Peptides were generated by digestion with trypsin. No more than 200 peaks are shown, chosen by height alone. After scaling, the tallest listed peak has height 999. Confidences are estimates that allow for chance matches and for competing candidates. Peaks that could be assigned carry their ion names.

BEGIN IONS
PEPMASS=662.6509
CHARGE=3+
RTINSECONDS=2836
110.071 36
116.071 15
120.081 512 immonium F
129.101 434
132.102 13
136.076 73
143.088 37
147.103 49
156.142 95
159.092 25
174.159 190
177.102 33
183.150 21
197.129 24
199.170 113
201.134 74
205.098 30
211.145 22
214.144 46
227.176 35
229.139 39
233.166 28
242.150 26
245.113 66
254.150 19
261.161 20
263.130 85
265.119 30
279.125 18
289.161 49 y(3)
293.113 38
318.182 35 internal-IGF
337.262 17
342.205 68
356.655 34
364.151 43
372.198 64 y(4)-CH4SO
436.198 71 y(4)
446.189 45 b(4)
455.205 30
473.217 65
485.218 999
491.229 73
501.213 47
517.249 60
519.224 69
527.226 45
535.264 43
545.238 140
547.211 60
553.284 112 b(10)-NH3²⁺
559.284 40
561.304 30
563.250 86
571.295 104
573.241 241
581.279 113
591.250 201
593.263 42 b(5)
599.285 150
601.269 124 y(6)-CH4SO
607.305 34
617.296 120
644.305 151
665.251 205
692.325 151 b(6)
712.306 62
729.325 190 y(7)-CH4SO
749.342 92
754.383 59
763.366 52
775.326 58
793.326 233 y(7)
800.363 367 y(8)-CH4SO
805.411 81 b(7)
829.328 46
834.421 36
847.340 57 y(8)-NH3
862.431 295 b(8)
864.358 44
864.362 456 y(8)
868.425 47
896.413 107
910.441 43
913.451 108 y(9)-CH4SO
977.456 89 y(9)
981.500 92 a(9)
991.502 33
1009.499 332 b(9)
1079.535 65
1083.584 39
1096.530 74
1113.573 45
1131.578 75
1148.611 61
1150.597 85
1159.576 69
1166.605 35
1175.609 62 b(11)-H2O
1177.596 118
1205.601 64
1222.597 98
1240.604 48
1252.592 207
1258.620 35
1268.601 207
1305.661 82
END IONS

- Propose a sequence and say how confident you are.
  SDKDFVIGFIAQNDM[+15.9949]GGR (prob. 99%)

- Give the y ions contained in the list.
  y3, y4, y7, y8 and y9.

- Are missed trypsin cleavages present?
  Count: 1. Location: after K3.